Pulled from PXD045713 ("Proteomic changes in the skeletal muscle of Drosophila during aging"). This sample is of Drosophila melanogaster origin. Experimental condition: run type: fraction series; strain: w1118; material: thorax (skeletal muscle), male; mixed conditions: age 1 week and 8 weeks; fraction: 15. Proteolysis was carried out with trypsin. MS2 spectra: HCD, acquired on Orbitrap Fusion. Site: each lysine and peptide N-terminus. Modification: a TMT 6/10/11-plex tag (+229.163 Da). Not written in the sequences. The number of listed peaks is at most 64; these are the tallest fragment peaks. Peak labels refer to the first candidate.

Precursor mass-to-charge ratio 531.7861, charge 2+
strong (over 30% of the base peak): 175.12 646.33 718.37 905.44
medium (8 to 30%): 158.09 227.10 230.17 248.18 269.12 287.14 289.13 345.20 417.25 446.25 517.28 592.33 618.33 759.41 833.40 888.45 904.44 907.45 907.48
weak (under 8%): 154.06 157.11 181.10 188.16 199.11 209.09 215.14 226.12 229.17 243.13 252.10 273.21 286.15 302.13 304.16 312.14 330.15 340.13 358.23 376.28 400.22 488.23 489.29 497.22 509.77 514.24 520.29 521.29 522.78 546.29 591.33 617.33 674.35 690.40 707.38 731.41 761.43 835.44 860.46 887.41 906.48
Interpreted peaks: y1-H2O at 157.11; y1-NH3 at 158.09; y1 at 175.12; EI-CO internal at 215.14; whole tag at 230.17; EI internal at 243.13; y2-H2O at 286.15; y2-NH3 at 287.14; TAE internal at 302.13; y2 at 304.16; b1 at 345.20; y3-NH3 at 400.22; y3 at 417.25; b2 at 446.25; a3 at 489.29; b3 at 517.28; precursor-H2O++ at 522.78; y4 at 546.29; y5 at 617.33; a4 at 618.33; b4 at 646.33; y6 at 718.37; a5 at 731.41; b5 at 759.41; a6 at 860.46; b6 at 888.45
Peptide: DTAEIER - 99%
Elemental formula: C41[13C]4H76N11[15N]O17
Monoisotopic mass: 1061.5556 Da
Precursor error: +1.9 ppm
Intensity explained: 63%
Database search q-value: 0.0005
Measured neutral mass: 1061.558 Da
Stretches of unproven order: none